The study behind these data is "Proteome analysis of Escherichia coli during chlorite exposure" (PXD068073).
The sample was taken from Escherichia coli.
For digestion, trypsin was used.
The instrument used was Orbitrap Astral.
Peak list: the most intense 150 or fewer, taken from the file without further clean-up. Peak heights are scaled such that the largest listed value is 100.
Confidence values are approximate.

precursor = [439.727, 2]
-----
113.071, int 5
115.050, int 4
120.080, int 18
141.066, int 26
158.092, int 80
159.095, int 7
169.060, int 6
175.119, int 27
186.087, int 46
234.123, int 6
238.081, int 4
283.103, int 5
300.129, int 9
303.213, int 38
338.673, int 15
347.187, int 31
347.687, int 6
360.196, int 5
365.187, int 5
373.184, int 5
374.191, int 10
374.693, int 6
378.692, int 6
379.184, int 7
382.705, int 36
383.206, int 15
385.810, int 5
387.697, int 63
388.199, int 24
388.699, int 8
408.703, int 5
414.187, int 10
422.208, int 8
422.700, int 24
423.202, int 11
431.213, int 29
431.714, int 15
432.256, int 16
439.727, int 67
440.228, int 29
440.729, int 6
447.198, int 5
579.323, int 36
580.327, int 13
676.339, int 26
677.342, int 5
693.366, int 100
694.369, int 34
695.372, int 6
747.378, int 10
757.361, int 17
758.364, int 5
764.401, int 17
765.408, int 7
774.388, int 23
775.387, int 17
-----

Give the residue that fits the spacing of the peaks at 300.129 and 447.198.
The match is phenylalanine (F): gap 147.069, residue mass 147.068.

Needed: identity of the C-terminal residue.
Residue: arginine (R).

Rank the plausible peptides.
NANFEKR (prob. 99%)

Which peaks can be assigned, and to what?
mz,ion
693.366,y5
158.092,a2
439.727,precursor 2+
186.087,b2
303.213,y2
579.323,y4
382.705,y6 2+
694.369,y5 13C
347.187,y5 2+
440.228,precursor 2+ 13C
431.213,precursor-NH3 2+
175.119,y1
676.339,y5-NH3
120.080,imm F
764.401,y6
432.256,y3
338.673,y5-NH3 2+
431.714,precursor-NH3 2+ 13C
383.206,y6 2+ 13C
580.327,y4 13C
374.191,y6-NH3 2+
747.378,y6-NH3
300.129,b3
765.408,y6 13C
159.095,a2 13C
347.687,y5 2+ 13C
169.060,b2-NH3
374.693,y6-NH3 2+ 13C
695.372,y5 13C2
440.729,precursor 2+ 13C2
447.198,b4
283.103,b3-NH3
677.342,y5-NH3 13C